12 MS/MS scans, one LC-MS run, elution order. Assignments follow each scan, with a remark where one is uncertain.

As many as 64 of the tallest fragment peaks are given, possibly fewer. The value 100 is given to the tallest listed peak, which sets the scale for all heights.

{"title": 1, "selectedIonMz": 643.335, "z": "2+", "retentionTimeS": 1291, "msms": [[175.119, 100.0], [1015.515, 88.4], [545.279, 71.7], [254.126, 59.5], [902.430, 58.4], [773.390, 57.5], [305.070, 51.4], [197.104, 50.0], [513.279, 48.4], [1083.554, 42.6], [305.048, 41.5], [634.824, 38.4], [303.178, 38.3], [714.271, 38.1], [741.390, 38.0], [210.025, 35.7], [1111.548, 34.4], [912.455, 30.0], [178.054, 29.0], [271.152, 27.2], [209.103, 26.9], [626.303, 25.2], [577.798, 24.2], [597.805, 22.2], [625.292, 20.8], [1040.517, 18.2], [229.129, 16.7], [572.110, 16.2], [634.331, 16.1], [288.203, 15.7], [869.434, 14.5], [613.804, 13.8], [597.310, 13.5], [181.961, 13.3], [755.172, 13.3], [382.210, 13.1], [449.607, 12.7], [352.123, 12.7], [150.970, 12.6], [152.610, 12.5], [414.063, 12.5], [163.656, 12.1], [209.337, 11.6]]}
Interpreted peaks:
mz,ion
175.119,y(1)
545.279,y(5)
773.390,y(7)
902.430,y(8)
1015.515,y(9)
271.152,b(2)
513.279,b(4)
741.390,b(6)
912.455,b(8)
1040.517,b(9)
1111.548,b(10)
229.129,y(2)-NH3
577.798,y(10)-NH3 2+
254.126,b(2)-NH3
625.292,b(5)-NH3
1083.554,a(10)
634.331,prec-H2O 2+
634.824,prec-NH3 2+
Rank 1: [Carbamidomethyl]-GRLEEVGNQAR
P(correct): 0.70
Also possible: nothing close

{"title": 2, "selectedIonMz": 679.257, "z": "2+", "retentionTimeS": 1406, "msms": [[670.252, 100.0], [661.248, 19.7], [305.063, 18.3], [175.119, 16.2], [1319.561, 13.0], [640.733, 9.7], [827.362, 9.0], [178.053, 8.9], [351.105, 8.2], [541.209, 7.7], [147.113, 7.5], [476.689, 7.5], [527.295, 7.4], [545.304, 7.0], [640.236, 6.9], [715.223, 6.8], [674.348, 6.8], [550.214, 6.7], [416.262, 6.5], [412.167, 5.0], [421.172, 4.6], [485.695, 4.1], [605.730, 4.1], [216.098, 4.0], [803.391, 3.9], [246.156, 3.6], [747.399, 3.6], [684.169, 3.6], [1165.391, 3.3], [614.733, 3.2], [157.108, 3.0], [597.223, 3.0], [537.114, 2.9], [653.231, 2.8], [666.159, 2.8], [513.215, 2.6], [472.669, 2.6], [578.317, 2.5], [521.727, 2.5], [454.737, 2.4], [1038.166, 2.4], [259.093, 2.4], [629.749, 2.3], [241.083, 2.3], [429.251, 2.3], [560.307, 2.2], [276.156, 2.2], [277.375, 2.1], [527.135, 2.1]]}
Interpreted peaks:
mz,ion
175.119,y(1)
246.156,y(2)
416.262,y(4)
545.304,y(5)
674.348,y(6)
803.391,y(7)
550.214,y(9) 2+
614.733,y(10) 2+
259.093,b(2)
684.169,b(5)
157.108,y(1)-H2O
527.295,y(5)-H2O
541.209,y(9)-H2O 2+
605.730,y(10)-H2O 2+
241.083,b(2)-H2O
537.114,b(4)-H2O
666.159,b(5)-H2O
1165.391,b(10)-H2O
670.252,prec-H2O 2+
Rank 1: EEEEEEEAVAR, carrying a calcium ion in place of two protons (+37.947 Da) at an undetermined site
P(correct): 0.90
Also possible: nothing close
Protein match: Chromogranin-A (Chga, P26339); Protein's organism: Mus musculus

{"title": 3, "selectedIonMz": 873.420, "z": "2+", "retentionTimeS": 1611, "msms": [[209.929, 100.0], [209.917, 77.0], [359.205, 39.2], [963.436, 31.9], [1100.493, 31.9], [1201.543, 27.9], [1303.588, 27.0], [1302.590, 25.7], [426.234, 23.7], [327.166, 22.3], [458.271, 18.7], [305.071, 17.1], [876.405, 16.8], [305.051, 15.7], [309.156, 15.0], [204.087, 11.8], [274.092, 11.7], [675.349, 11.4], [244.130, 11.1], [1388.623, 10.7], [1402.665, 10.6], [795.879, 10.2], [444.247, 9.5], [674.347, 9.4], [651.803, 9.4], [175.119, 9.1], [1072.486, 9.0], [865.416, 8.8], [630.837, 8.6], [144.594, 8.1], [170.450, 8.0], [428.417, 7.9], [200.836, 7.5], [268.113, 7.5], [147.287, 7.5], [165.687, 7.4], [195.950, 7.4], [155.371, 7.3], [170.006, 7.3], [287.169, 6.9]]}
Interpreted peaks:
mz,ion
175.119,y(1)
359.205,y(3)
458.271,y(4)
674.347,y(6)
876.405,y(8)
963.436,y(9)
1100.493,y(10)
1201.543,y(11)
1302.590,y(12)
651.803,y(12) 2+
244.130,b(2)
444.247,b(4)
1072.486,b(10)
327.166,b(3)-H2O
426.234,b(4)-H2O
1303.588,y(12) M+1
Rank 1: [Carbamidomethyl]-VSTVTTHSSDSEVPSR
P(correct): 0.70
Also possible: nothing close

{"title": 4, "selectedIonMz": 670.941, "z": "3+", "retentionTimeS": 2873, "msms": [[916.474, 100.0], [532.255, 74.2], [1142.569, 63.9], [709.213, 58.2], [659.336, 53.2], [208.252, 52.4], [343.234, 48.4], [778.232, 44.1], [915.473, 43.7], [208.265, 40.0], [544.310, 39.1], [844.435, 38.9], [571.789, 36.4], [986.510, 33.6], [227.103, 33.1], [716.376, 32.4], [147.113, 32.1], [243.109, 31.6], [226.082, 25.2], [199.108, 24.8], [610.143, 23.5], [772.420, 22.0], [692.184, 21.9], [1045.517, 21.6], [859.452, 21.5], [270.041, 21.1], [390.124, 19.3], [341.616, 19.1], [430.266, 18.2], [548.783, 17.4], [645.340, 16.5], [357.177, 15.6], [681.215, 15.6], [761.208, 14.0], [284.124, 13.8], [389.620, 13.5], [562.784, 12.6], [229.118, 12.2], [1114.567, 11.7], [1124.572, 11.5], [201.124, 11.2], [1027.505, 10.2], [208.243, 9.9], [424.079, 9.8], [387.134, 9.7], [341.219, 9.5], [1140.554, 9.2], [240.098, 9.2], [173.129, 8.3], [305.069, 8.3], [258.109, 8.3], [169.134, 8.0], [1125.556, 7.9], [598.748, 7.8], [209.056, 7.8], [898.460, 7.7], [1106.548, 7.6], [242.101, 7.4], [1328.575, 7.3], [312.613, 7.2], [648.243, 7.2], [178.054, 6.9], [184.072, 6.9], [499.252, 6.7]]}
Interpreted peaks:
mz,ion
147.113,y(1)
343.234,y(3)
430.266,y(4)
544.310,y(5)
659.336,y(6)
772.420,y(7)
859.452,y(8)
916.474,y(9)
1045.517,y(10)
1142.569,y(11)
571.789,y(11) 2+
243.109,b(2)
610.143,b(5)
709.213,b(6)
898.460,y(9)-H2O
1027.505,y(10)-H2O
562.784,y(11)-H2O 2+
226.082,b(2)-NH3
692.184,b(6)-NH3
681.215,a(6)
173.129,SI-CO internal
199.108,PE-CO internal
201.124,SI internal
227.103,PE internal
229.118,ID internal
284.124,PEG internal
387.134,C[Carbamidomethyl]PE internal
Rank 1: NQQEGVC[Carbamidomethyl]PEGSIDNSPVK with an iron(III) ion in place of three protons (+52.911 Da); the site is not settled
P(correct): 0.90
Also possible: nothing close
Protein match: Serotransferrin (Tf, Q921I1); Protein's organism: Mus musculus

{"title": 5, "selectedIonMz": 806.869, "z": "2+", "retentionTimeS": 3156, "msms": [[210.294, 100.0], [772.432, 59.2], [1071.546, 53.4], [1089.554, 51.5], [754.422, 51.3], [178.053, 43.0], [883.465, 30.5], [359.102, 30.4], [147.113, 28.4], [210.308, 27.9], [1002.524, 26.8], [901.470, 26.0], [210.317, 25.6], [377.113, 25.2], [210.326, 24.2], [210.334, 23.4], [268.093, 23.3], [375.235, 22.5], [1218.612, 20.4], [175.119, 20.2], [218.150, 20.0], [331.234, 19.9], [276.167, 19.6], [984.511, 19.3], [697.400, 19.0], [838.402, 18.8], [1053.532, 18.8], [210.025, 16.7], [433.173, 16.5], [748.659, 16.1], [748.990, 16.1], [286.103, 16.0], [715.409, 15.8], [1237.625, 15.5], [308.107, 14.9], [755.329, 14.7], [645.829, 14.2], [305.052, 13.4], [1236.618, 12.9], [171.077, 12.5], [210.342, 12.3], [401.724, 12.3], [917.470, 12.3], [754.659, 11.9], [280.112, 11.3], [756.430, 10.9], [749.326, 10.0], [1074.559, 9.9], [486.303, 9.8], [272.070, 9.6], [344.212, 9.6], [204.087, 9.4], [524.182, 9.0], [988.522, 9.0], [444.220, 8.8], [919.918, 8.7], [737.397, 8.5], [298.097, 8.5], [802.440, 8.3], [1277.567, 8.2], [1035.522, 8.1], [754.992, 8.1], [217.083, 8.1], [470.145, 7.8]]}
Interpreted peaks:
mz,ion
175.119,y(1)
276.167,y(2)
375.235,y(3)
715.409,y(6)
772.432,y(7)
901.470,y(8)
1002.524,y(9)
1089.554,y(10)
1236.618,y(11)
217.083,b(2)
377.113,b(3)
524.182,b(4)
697.400,y(6)-H2O
754.422,y(7)-H2O
883.465,y(8)-H2O
984.511,y(9)-H2O
1071.546,y(10)-H2O
1218.612,y(11)-H2O
359.102,b(3)-H2O
171.077,GP[Oxidation] internal
280.112,C[Carbamidomethyl]F-CO internal
308.107,C[Carbamidomethyl]F internal
1237.625,y(11) M+1
Rank 1: DTC[Carbamidomethyl]FSTEGP[Oxidation]NLVTR
P(correct): 0.70
Also possible: nothing close

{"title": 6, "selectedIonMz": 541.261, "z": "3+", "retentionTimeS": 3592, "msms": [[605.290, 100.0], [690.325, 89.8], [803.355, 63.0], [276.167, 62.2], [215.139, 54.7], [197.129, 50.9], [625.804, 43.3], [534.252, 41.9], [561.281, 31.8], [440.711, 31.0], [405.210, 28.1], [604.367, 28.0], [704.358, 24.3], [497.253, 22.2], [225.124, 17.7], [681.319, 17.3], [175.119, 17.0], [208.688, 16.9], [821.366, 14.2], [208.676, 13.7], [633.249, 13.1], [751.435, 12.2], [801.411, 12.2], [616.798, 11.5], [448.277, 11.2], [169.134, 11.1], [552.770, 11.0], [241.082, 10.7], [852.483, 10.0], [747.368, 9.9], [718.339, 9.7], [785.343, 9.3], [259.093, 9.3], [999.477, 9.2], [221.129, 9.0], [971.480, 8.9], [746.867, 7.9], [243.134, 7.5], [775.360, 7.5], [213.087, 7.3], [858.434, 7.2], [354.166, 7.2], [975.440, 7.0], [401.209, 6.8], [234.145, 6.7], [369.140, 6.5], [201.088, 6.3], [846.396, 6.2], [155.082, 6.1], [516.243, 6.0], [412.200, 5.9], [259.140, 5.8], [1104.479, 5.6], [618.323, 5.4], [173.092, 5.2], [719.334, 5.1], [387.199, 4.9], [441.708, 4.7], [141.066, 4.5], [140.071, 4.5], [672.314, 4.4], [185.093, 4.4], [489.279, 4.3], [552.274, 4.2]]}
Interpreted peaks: nothing assigned
Rank 1: no reliable match

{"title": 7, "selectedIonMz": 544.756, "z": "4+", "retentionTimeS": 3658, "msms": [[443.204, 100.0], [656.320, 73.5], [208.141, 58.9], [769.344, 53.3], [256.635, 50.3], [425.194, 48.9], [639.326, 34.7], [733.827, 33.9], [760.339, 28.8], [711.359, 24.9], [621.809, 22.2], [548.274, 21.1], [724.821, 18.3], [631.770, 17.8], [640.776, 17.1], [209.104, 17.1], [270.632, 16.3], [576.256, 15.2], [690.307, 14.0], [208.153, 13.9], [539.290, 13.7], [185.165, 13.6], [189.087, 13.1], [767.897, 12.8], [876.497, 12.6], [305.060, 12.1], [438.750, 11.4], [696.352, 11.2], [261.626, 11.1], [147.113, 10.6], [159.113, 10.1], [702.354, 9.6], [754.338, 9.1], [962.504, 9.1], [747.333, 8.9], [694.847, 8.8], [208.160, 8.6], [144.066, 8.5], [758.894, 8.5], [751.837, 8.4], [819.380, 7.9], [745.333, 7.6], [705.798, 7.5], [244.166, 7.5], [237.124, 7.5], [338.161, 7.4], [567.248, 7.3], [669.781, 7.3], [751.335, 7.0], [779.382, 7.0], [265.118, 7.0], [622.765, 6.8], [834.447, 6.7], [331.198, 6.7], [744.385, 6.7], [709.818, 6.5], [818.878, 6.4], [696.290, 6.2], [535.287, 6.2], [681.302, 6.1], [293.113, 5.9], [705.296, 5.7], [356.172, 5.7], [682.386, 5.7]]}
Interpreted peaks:
mz,ion
147.113,y(1)
244.166,y(2)
331.198,y(3)
682.386,y(6)
425.194,y(7) 2+
576.256,y(11) 2+
640.776,y(12) 2+
690.307,y(13) 2+
733.827,y(14) 2+
769.344,y(15) 2+
818.878,y(16) 2+
209.104,b(2)
356.172,b(3)
443.204,b(4)
270.632,b(5) 2+
639.326,b(6)
567.248,y(11)-H2O 2+
631.770,y(12)-H2O 2+
681.302,y(13)-H2O 2+
724.821,y(14)-H2O 2+
760.339,y(15)-H2O 2+
338.161,b(3)-H2O
261.626,b(5)-H2O 2+
779.382,b(8)-H2O
819.380,y(16) 2+ M+1
Rank 1: HAFSPVASVESASGETLHSPK + a calcium ion in place of two protons (+37.947 Da) (site open)
P(correct): 0.90
Also possible: nothing close
Protein match: Alpha-2-HS-glycoprotein (Ahsg, P29699); Protein's organism: Mus musculus

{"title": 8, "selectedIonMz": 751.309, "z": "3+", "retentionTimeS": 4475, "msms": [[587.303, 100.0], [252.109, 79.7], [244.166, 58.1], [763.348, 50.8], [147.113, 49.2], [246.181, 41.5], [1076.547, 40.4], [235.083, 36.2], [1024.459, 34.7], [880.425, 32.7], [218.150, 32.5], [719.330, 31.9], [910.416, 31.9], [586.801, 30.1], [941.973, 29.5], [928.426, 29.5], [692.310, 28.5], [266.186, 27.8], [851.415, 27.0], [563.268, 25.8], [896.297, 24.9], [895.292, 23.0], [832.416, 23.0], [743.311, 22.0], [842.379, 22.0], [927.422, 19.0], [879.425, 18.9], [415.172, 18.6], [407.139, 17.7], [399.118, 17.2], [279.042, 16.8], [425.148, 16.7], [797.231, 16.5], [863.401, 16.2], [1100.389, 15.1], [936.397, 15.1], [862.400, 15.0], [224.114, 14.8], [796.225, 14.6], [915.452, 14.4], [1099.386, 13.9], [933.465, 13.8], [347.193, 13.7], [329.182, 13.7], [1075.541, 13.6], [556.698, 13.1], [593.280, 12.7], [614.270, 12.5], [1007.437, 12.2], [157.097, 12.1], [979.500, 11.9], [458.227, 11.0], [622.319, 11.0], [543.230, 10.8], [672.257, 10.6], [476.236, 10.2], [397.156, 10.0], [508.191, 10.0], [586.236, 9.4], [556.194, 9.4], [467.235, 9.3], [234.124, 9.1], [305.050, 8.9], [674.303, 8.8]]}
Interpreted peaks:
mz,ion
147.113,y(1)
218.150,y(2)
347.193,y(3)
476.236,y(4)
563.268,y(5)
692.310,y(6)
763.348,y(7)
910.416,y(8)
1024.459,y(9)
252.109,b(2)
415.172,b(3)
543.230,b(4)
614.270,b(5)
796.225,b(6)
895.292,b(7)
329.182,y(3)-H2O
458.227,y(4)-H2O
674.303,y(6)-H2O
1007.437,y(9)-NH3
235.083,b(2)-NH3
556.194,b(9)-H2O 2+
224.114,a(2)
896.297,b(7) M+1
Rank 1: NHYQAEVFSVNFAESEEAK plus an iron(III) ion in place of three protons (+52.911 Da), site not determined
P(correct): 0.90
Also possible: nothing close

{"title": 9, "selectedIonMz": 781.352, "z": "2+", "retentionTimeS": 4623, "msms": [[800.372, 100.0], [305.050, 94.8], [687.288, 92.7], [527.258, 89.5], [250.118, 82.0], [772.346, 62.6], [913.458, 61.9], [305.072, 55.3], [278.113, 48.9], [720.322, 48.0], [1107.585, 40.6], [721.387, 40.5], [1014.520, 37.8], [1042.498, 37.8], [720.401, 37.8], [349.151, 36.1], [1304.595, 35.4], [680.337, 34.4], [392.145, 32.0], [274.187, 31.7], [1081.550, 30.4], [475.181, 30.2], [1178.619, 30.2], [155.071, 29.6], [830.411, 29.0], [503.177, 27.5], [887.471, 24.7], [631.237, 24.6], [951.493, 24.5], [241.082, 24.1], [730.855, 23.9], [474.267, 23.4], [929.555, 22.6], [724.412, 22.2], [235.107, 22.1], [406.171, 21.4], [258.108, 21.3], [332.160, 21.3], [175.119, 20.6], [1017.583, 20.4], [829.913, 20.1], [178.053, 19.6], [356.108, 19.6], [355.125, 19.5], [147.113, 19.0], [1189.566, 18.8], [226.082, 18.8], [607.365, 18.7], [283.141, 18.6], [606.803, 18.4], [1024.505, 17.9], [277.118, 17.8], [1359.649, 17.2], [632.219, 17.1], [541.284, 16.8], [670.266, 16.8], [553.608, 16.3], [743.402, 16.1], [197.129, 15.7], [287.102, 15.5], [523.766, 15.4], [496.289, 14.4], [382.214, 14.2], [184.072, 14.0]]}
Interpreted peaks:
mz,ion
175.119,y(1)
527.258,y(5)
687.288,y(6)
800.372,y(7)
913.458,y(8)
1042.498,y(9)
1189.566,y(10)
1304.595,y(11)
258.108,b(2)
670.266,y(6)-NH3
241.082,b(2)-NH3
355.125,b(3)-H2O
356.108,b(3)-NH3
503.177,b(4)-NH3
631.237,b(5)-H2O
632.219,b(5)-NH3
772.346,prec-H2O 2+
392.145,EDF internal
Rank 1: QEDFELLC[Carbamidomethyl]PD[Dehydrated]GTR
P(correct): 0.65
Also possible: QEDFELLC[Carbamidomethyl]PDGT[Dehydrated]R (0.25)
The fragments leave the site open.

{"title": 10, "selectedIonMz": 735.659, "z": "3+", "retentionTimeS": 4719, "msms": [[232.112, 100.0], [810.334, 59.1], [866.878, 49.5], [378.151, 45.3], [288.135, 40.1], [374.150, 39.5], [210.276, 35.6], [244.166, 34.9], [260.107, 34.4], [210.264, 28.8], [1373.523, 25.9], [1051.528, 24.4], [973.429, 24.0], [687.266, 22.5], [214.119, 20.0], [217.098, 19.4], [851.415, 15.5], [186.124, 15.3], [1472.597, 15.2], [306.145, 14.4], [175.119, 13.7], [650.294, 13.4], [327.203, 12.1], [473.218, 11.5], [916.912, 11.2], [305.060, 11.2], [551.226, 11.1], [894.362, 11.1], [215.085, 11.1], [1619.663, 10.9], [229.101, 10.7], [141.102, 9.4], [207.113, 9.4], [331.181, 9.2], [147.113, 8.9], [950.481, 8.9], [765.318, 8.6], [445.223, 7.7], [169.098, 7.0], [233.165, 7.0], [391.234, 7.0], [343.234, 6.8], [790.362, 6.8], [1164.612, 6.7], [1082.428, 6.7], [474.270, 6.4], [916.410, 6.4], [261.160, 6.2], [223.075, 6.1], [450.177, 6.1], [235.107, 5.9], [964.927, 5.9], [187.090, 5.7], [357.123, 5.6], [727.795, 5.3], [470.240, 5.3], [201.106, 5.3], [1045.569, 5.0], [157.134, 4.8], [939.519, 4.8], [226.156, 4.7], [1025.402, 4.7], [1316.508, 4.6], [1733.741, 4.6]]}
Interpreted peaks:
mz,ion
175.119,y(1)
450.177,y(3)
551.226,y(4)
650.294,y(5)
765.318,y(6)
894.362,y(7)
1025.402,y(8)
1082.428,y(9)
1316.508,y(11)
1373.523,y(12)
687.266,y(12) 2+
1472.597,y(13)
1619.663,y(14)
810.334,y(14) 2+
866.878,y(15) 2+
916.410,y(16) 2+
973.429,y(17) 2+
260.107,b(2)
374.150,b(3)
473.218,b(4)
727.795,y(13)-H2O 2+
964.927,y(17)-NH3 2+
357.123,b(3)-NH3
232.112,a(2)
445.223,a(4)
186.124,VN-CO internal
214.119,VN internal
233.165,IF-CO internal
261.160,IF internal
327.203,NVI internal
474.270,NVIF internal
916.912,y(16) 2+ M+1
Rank 1: C[Carbamidomethyl]VNVIFVGD[Dehydrated]HGMEDVTC[Carbamidomethyl]DR
P(correct): 0.85
Also possible: nothing close
Calculated mass: 2203.9449 Da; Protein match: Autotaxin (Enpp2, Q9R1E6); Protein's organism: Mus musculus

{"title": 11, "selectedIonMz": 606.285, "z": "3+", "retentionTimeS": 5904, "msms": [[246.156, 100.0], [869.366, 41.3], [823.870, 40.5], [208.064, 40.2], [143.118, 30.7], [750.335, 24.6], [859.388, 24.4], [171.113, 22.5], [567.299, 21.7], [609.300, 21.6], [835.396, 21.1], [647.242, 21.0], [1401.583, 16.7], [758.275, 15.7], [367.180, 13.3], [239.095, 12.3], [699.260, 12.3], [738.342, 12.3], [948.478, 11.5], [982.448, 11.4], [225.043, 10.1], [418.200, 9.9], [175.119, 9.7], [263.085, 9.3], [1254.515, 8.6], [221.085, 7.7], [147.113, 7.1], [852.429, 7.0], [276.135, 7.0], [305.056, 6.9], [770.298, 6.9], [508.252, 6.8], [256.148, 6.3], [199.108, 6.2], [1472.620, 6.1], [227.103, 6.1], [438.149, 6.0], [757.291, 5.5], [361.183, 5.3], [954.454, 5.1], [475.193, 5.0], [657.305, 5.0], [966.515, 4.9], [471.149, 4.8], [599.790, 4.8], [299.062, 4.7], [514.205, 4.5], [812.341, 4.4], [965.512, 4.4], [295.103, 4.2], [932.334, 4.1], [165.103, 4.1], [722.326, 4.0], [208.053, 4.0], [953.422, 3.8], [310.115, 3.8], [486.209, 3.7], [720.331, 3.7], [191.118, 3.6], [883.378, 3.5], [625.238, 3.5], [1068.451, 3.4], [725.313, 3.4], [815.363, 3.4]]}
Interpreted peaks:
mz,ion
175.119,y(1)
246.156,y(2)
361.183,y(3)
508.252,y(4)
609.300,y(5)
738.342,y(6)
835.396,y(7)
418.200,y(7) 2+
948.478,y(8)
599.790,y(10) 2+
657.305,y(11) 2+
750.335,y(13) 2+
823.870,y(14) 2+
859.388,y(15) 2+
171.113,b(2)
869.366,b(8)
982.448,b(9)
720.331,y(6)-H2O
815.363,y(14)-NH3 2+
143.118,a(2)
954.454,a(9)
199.108,PE-CO internal
227.103,PE internal
276.135,AFG internal
Rank 1: VAFGEDIDLPETFDAR with a sodium ion in place of a proton (+21.982 Da) (unlocalised)
P(correct): 0.90
Also possible: nothing close
Protein match: Cathepsin B (Ctsb, P10605); Protein's organism: Mus musculus

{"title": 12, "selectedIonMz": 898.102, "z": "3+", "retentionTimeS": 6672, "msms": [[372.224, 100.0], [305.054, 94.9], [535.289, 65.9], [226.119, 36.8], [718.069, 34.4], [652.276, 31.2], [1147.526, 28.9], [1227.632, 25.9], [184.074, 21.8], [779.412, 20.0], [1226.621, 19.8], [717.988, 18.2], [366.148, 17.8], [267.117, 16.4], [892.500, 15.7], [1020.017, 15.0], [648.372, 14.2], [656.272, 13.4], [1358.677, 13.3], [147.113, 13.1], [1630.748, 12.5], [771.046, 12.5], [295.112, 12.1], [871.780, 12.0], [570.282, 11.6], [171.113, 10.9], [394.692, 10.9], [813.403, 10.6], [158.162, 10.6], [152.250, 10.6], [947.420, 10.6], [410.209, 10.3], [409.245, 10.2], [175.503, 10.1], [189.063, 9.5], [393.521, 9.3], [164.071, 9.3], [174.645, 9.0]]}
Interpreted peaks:
mz,ion
147.113,y(1)
372.224,y(3)
535.289,y(4)
648.372,y(5)
779.412,y(6)
892.500,y(7)
1226.621,y(10)
1020.017,y(17) 2+
295.112,b(2)
366.148,b(3)
652.276,b(6)
947.420,b(9)
267.117,a(2)
226.119,PQ internal
409.245,PPTL internal
1227.632,y(10) M+1
Rank 1: MYASQAPPTLC[Carbamidomethyl]LMGNYLMIYPQK via the M+2 peak
P(correct): 0.99
Also possible: nothing close
Calculated mass: 2689.2776 Da; Protein match: Alpha-1B-glycoprotein (A1bg, Q19LI2); Protein's organism: Mus musculus

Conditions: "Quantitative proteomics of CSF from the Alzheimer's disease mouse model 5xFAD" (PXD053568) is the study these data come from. Source organism: Mus musculus. The study tests how amyloid pathology in the 5xFAD Alzheimer's disease mouse model changes the cerebrospinal fluid proteome, using an improved CSF collection method. CSF from 7-month-old 5xFAD mice and wild-type littermates (n = 5 each) was analysed by label-free LC-MS/MS with both data-dependent and data-independent acquisition. 5 µL CSF digested with LysC/trypsin in ammonium bicarbonate with deoxycholate, reduced and alkylated, STAGE-tip C18 desalting; EASY-nLC 1000, 120 min gradient, Q Exactive HF, DDA and DIA; label-free quantification. Conditions of this sample: material: cerebrospinal fluid. Enzymatic digestion was performed using trypsin. The measurements used Q Exactive HF as the mass spectrometer and HCD for fragmentation.